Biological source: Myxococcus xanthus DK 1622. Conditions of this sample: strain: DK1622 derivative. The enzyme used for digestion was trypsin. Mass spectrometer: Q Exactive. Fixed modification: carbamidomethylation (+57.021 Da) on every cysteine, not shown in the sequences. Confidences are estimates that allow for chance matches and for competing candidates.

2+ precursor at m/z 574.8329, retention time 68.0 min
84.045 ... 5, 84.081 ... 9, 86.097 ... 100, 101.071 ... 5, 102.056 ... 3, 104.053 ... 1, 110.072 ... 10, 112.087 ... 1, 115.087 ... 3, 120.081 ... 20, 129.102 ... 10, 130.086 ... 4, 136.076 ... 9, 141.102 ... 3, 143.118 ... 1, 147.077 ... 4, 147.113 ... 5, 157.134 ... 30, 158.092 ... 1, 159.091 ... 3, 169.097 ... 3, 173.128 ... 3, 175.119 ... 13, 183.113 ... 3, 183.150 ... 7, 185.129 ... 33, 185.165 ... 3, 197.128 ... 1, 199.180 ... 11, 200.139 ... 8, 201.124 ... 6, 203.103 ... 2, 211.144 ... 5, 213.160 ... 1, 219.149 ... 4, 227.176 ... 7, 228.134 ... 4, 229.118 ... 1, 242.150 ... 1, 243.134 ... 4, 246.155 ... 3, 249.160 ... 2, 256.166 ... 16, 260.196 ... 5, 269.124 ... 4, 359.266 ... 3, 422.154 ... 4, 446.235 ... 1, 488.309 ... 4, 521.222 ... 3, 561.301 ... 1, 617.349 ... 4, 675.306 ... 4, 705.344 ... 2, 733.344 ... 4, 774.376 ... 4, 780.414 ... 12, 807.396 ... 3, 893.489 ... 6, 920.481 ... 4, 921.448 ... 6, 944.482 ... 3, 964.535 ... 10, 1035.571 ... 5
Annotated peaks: y1 +K at 147.113 | y2 +L at 260.196 | y3 +V at 359.266 | y4 +E at 488.309 | y5 +E at 617.349 | y6 +Y at 780.414 | y7 +L at 893.489 | y8 +A at 964.535 | y9 +A at 1035.571 | b2 +LA at 185.129 | b3 +A at 256.166 | y1-H2O at 129.102 | y1-NH3 at 130.086 | a2 at 157.134 | internal VL-CO at 185.165 | internal EV-CO at 201.124 | internal VL at 213.160 | internal EV at 229.118 | internal YEE at 422.154 | internal YEEV at 521.222 | imm E-H2O at 84.045 | imm K-NH3 at 84.081 | imm L/I at 86.097 | imm E at 102.056 | imm Y at 136.076
Leading candidate: LAALYEEVLK
Posterior probability: 99%
Alternatives: none
Chemical formula: C54H89N11O16
Precursor error: +2.1 ppm
Share of listed intensity explained: 63%
Bond coverage: 9 of 9
Protein match: Tetratricopeptide repeat protein (MXAN_3438, Q1D6T8)
Position in protein: 368-377
Taxon: Myxococcus xanthus